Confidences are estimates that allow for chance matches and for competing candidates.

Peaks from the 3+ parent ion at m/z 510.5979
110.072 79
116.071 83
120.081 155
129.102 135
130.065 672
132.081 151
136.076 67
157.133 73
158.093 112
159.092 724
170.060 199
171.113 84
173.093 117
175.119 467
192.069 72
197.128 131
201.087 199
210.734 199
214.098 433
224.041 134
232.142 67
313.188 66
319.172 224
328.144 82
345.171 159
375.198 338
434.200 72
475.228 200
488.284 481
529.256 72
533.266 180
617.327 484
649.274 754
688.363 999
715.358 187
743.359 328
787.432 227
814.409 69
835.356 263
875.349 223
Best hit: PSKTDDVVAEIAER
Confidence: confident, 99%
Other possibilities: none in contention
Calculated mass: 1528.7733 Da | Matched intensity: 38% | Cleavages seen: 7 of 13 | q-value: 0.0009 | Protein's organism: Bacillus subtilis | Precursor neutral mass: 1528.772 Da | Peptide ends: one end was not made by the enzyme | Residues whose order the peaks leave open: P1-K3, T4-V7, A12-E13
Fragment annotation:
m/z 158.093: y1-17
m/z 175.119: y1
m/z 313.188: b3
m/z 375.198: y3
m/z 488.284: y4
m/z 617.327: y5
m/z 688.363: y6
m/z 715.358: a7
m/z 743.359: b7
m/z 787.432: y7

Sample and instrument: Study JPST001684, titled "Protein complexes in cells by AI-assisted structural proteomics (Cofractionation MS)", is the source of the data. The sample was sourced from Bacillus subtilis subsp. subtilis str. 168. The sample: strain: 168. Proteolysis: trypsin. MS used: Q Exactive.